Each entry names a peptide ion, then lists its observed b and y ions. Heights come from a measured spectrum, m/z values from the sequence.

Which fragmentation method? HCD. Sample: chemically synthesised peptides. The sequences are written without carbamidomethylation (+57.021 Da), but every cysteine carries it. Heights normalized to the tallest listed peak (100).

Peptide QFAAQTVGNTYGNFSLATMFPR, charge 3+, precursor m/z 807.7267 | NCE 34
175.119 Th / 32 y1+
272.172 Th / 48 y2+
276.134 Th / 23 b2+
347.171 Th / 18 b3+
418.208 Th / 14 b4+
419.240 Th / 32 y3+
546.267 Th / 14 b5+
550.281 Th / 21 y4+
651.328 Th / 58 y5+
722.365 Th / 93 y6+
746.383 Th / 9 b7+
835.449 Th / 53 y7+
922.482 Th / 100 y8+
1018.495 Th / 6 b10+
1069.550 Th / 35 y9+
1183.593 Th / 14 y10+
1240.614 Th / 68 y11+
1403.678 Th / 23 y12+

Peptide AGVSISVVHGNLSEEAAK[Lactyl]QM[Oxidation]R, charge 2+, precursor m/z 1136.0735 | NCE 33
175.119 Th / 60 y1+
228.134 Th / 29 b3+
315.166 Th / 67 b4+
450.213 Th / 21 y3+
515.282 Th / 31 b6+
614.351 Th / 18 b7+
713.419 Th / 25 b8+
779.868 Th / 25 y13++
792.403 Th / 20 y6+
850.478 Th / 81 b9+
907.500 Th / 33 b10+
1021.543 Th / 29 b11+
1134.627 Th / 17 b12+
1250.604 Th / 17 y10+
1421.669 Th / 100 y12+
1479.744 Th / 22 b15+
1558.728 Th / 57 y13+
1756.865 Th / 14 y15+
1843.897 Th / 17 y16+

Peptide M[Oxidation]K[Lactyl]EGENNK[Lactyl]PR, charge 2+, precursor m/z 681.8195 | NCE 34
175.119 Th / 37 y1+
272.172 Th / 39 y2+
348.159 Th / 33 b2+
472.288 Th / 16 y3+
477.201 Th / 17 b3+
586.331 Th / 11 y4+
700.374 Th / 23 y5+
829.416 Th / 11 y6+
886.438 Th / 94 y7+
1015.480 Th / 100 y8+
1215.596 Th / 8 y9+

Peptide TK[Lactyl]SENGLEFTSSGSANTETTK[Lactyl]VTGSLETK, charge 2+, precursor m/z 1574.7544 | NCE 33
147.113 Th / 4 y1+
248.160 Th / 25 y2+
302.171 Th / 40 b2+
377.203 Th / 13 y3+
389.203 Th / 17 b3+
490.287 Th / 16 y4+
577.319 Th / 12 y5+
632.289 Th / 5 b5+
634.341 Th / 41 y6+
689.310 Th / 8 b6+
735.388 Th / 100 y7+
802.394 Th / 6 b7+
834.457 Th / 42 y8+
931.437 Th / 7 b8+
1034.573 Th / 20 y9+
1135.620 Th / 14 y10+
1236.668 Th / 22 y11+
1365.711 Th / 8 y12+
1466.758 Th / 10 y13+
1580.801 Th / 7 y14+

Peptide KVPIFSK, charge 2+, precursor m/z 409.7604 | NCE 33
147.113 Th / 45 y1+
228.171 Th / 10 b2+
234.145 Th / 36 y2+
296.179 Th / 21 y5++
381.213 Th / 88 y3+
494.297 Th / 17 y4+
591.350 Th / 100 y5+
690.419 Th / 10 y6+

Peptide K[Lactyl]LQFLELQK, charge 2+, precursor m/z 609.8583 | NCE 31
147.113 Th / 100 y1+
259.153 Th / 10 y4++
275.171 Th / 58 y2+
314.207 Th / 44 b2+
388.255 Th / 79 y3+
442.266 Th / 31 b3+
517.298 Th / 16 y4+
589.334 Th / 10 b4+
630.382 Th / 23 y5+
777.451 Th / 31 y6+
831.461 Th / 5 b6+
905.509 Th / 45 y7+
1072.604 Th / 2 b8+

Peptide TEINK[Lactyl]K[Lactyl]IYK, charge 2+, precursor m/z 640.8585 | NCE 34
147.113 Th / 33 y1+
231.098 Th / 100 b2+
310.176 Th / 36 y2+
344.182 Th / 3 b3+
423.260 Th / 20 y3+
458.225 Th / 2 b4+
469.271 Th / 3 y6++
525.813 Th / 4 y7++
623.376 Th / 31 y4+
658.341 Th / 3 b5+
823.492 Th / 28 y5+
858.457 Th / 3 b6+
937.535 Th / 85 y6+
1050.619 Th / 72 y7+
1179.662 Th / 6 y8+

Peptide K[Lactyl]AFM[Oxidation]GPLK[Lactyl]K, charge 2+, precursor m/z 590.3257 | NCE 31
147.113 Th / 66 y1+
272.160 Th / 100 b2+
283.636 Th / 1 b4++
347.229 Th / 54 y2+
360.673 Th / 2 b6++
381.215 Th / 2 y6++
417.215 Th / 1 b7++
419.229 Th / 85 b3+
454.749 Th / 18 y7++
460.313 Th / 1 y3+
517.273 Th / 11 b8++
557.366 Th / 34 y4+
566.264 Th / 15 b4+
614.387 Th / 82 y5+
623.286 Th / 6 b5+
761.423 Th / 47 y6+
833.423 Th / 10 b7+
908.491 Th / 92 y7+
979.528 Th / 41 y8+
1033.539 Th / 4 b8+

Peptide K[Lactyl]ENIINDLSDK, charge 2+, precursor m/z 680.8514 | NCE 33
147.113 Th / 100 y1+
262.140 Th / 16 y2+
330.166 Th / 20 b2+
349.172 Th / 14 y3+
444.209 Th / 31 b3+
462.256 Th / 17 y4+
550.285 Th / 48 b9++
691.326 Th / 46 y6+
804.410 Th / 38 y7+
917.494 Th / 36 y8+
1031.537 Th / 37 y9+

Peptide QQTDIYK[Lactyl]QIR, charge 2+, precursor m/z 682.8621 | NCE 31
175.119 Th / 100 y1+
257.124 Th / 10 b2+
288.203 Th / 17 y2+
358.172 Th / 7 b3+
390.224 Th / 7 y5++
416.262 Th / 17 y3+
473.199 Th / 8 b4+
475.235 Th / 14 b7++
504.280 Th / 7 y7++
616.378 Th / 27 y4+
618.833 Th / 30 y9++
779.441 Th / 43 y5+
892.525 Th / 14 y6+
949.463 Th / 3 b7+
1007.552 Th / 21 y7+
1108.600 Th / 36 y8+
1190.605 Th / 1 b9+

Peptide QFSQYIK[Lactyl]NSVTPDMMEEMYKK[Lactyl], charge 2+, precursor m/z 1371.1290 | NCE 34
219.134 Th / 10 y1+
276.134 Th / 24 b2+
347.229 Th / 88 y2+
363.166 Th / 53 b3+
491.225 Th / 19 b4+
510.292 Th / 60 y3+
641.333 Th / 70 y4+
654.288 Th / 28 b5+
767.372 Th / 20 b6+
770.375 Th / 43 y5+
899.418 Th / 38 y6+
1030.458 Th / 33 y7+
1161.499 Th / 43 y8+
1373.579 Th / 100 y10+
1474.626 Th / 59 y11+
1660.727 Th / 31 y13+
1774.770 Th / 17 y14+
1974.886 Th / 16 y15+

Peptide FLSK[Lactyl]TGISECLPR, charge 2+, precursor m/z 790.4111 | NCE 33
175.119 Th / 84 y1+
261.160 Th / 100 b2+
272.172 Th / 97 y2+
348.192 Th / 34 b3+
385.256 Th / 14 y3+
706.377 Th / 12 b6+
931.467 Th / 42 y8+